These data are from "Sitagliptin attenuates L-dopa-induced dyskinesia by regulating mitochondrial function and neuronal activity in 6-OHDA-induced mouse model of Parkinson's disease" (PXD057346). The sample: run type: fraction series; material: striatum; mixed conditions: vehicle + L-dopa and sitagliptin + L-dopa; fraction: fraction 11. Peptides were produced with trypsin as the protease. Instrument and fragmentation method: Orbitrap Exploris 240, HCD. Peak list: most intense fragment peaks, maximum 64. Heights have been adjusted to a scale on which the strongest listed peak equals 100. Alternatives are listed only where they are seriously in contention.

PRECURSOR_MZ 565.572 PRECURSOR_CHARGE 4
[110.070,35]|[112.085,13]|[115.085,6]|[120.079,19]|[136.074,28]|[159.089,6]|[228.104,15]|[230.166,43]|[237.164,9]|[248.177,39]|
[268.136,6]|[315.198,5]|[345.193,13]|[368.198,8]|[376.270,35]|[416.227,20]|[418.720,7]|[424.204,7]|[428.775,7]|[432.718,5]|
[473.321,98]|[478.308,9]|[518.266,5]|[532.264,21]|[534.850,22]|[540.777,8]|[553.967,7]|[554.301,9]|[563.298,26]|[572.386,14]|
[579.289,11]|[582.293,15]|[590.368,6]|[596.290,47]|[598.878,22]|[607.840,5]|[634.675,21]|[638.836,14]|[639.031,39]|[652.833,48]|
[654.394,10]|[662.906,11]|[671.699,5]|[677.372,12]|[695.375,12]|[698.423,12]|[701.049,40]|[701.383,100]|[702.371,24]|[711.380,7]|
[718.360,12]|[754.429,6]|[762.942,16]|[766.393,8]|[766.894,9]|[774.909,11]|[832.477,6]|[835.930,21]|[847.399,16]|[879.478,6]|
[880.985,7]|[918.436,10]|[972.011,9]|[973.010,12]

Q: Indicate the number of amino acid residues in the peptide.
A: Number of residues: 15.

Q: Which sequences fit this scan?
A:
- [+229.1629]-DAYREAQQLVQRVPK[+229.1629]: 99%

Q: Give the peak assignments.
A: 112.085 = Imm-R-NH3; 136.074 = Imm-Y; 230.166 = intact tag; 237.164 = y2++; 345.193 = b1; 368.198 = b4++; 376.270 = y1; 416.227 = b2; 424.204 = b5-NH3++; 428.775 = y5++; 432.718 = b5++; 473.321 = y2; 478.308 = y6++; 532.264 = b7++; 534.850 = y7++; 563.298 = b12+++; 572.386 = y3; 579.289 = b3; 590.368 = y8-NH3++; 596.290 = b8++; 598.878 = y8++; 639.031 = y14+++; 652.833 = b9++; 654.394 = y9-NH3++; 662.906 = y9++; 698.423 = y10++; 702.371 = b10++; 718.360 = b4-NH3; 754.429 = y11-NH3++; 762.942 = y11++; 766.393 = b11++; 766.894 = b11++ isotope; 832.477 = y12-NH3++; 835.930 = b12-NH3++; 847.399 = b5-NH3; 918.436 = b6-NH3

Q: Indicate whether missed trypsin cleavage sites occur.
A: 2 missed, following R4 and R12.

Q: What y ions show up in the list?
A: y1, y2, y3, y5, y6, y7, y8, y9, y10, y11 and y14.